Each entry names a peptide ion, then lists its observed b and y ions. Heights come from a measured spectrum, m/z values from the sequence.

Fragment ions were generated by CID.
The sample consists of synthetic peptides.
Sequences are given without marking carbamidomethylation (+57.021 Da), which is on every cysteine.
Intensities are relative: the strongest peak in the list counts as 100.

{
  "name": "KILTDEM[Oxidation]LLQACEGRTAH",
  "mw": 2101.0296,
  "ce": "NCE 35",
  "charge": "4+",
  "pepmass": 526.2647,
  "peak_list": [[156.077, 4, "y1"], [162.092, 1, "y4^3"], [178.139, 1, "b3^2"], [181.100, 1, "y5^3"], [224.114, 1, "y6^3"], [227.114, 2, "y2"], [242.186, 2, "b2"], [271.146, 1, "y5^2"], [277.457, 1, "y7^3"], [286.176, 1, "b5^2"], [301.136, 1, "y8^3"], [328.162, 1, "y3"], [335.667, 1, "y6^2"], [343.823, 3, "y9^3"], [355.270, 5, "b3"], [381.517, 8, "y10^3"], [415.682, 10, "y7^2"], [419.212, 5, "y11^3"], [424.215, 10, "b7^2"], [451.201, 25, "y8^2"], [456.318, 4, "b4"], [468.224, 9, "y12^3"], [480.757, 10, "b8^2"], [484.263, 2, "y4"], [511.238, 9, "y13^3"], [515.230, 100, "y9^2"], [537.299, 15, "b9^2"], [541.284, 1, "y5"], [549.580, 3, "y14^3"], [571.772, 31, "y10^2"], [583.263, 7, "y15^3"], [592.299, 3, "b15^3"], [601.328, 9, "b10^2"], [620.957, 6, "y16^3"], [625.982, 2, "b16^3"], [628.314, 27, "y11^2"], [636.847, 6, "b11^2"], [658.652, 5, "y17^3"], [670.327, 1, "y6"], [700.388, 4, "b6"], [701.832, 5, "y12^2"], [766.353, 1, "y13^2"], [781.384, 1, "b13^2"], [830.357, 1, "y7"], [847.423, 6, "b7"], [874.391, 1, "y15^2"], [901.394, 1, "y8"], [938.469, 1, "b16^2"], [960.507, 9, "b8"], [987.475, 1, "y17^2"], [1029.453, 1, "y9"], [1073.591, 1, "b9"], [1142.537, 1, "y10"], [1201.650, 1, "b10"]]
}

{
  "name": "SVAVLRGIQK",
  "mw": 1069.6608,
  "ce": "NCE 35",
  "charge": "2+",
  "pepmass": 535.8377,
  "peak_list": [[187.108, 18, "b2"], [258.145, 36, "b3"], [275.171, 7, "y2"], [301.193, 1, "y5^2"], [342.214, 1, "b7^2"], [357.213, 9, "b4"], [388.255, 1, "y3"], [398.756, 1, "b8^2"], [407.269, 17, "y7^2"], [442.787, 100, "y8^2"], [445.277, 14, "y4"], [462.785, 1, "b9^2"], [470.297, 1, "b5"], [492.322, 8, "y9^2"], [601.378, 15, "y5"], [626.398, 14, "b6"], [683.420, 3, "b7"], [714.462, 43, "y6"], [796.504, 45, "b8"], [813.531, 19, "y7"], [884.568, 52, "y8"], [924.562, 41, "b9"], [983.636, 1, "y9"]]
}

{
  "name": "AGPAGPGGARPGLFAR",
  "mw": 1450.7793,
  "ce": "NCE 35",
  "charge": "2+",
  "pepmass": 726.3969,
  "peak_list": [[226.119, 7, "b3"], [246.156, 3, "y2"], [297.156, 6, "b4"], [354.177, 9, "b5"], [393.224, 8, "y3"], [444.264, 2, "y8^2"], [445.236, 1, "b11^2"], [451.230, 24, "b6"], [501.286, 2, "y10^2"], [506.309, 5, "y4"], [508.251, 4, "b7"], [530.288, 7, "b13^2"], [549.812, 26, "y11^2"], [563.330, 4, "y5"], [578.323, 23, "y12^2"], [603.823, 11, "b14^2"], [636.310, 6, "b9"], [639.341, 10, "b15^2"], [660.383, 100, "y6"], [662.368, 23, "y14^2"], [690.878, 15, "y15^2"], [792.411, 45, "b10"], [816.484, 6, "y7"], [887.521, 23, "y8"], [889.464, 1, "b11"], [944.542, 2, "y9"], [946.485, 3, "b12"], [1001.564, 1, "y10"], [1059.569, 8, "b13"], [1098.617, 3, "y11"], [1155.638, 5, "y12"], [1206.638, 17, "b14"], [1226.675, 2, "y13"], [1277.675, 45, "b15"], [1323.728, 1, "y14"], [1380.750, 1, "y15"]]
}